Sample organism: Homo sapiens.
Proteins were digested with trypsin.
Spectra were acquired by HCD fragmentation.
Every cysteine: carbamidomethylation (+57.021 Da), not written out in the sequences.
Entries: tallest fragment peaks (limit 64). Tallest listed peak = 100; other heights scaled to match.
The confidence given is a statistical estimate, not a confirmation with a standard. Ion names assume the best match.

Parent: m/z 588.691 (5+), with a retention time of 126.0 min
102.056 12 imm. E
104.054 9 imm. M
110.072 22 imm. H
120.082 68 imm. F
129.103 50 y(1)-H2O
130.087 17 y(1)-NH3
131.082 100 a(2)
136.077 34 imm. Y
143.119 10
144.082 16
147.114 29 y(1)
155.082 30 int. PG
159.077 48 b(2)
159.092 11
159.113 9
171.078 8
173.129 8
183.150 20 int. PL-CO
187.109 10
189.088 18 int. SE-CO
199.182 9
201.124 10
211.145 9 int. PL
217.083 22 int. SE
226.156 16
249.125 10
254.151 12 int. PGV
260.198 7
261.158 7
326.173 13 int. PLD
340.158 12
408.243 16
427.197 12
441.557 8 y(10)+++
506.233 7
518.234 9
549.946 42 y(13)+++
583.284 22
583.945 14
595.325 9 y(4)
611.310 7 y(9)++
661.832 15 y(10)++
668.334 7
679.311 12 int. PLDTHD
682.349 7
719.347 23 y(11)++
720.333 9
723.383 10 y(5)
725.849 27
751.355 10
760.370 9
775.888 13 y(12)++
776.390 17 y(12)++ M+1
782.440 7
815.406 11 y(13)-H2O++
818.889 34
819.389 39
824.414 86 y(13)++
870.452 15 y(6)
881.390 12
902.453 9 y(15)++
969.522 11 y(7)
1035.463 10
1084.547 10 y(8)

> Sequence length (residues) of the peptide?
Its length is 25 residues.

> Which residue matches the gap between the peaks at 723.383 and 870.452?
The separation is 147.069, consistent with phenylalanine (F) at residue mass 147.068.

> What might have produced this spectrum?
SASEVDRM(ox)FPGVPLDTHDVFQYREK, 99%

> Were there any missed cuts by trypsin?
Total missed: 2 (after R7 and R23).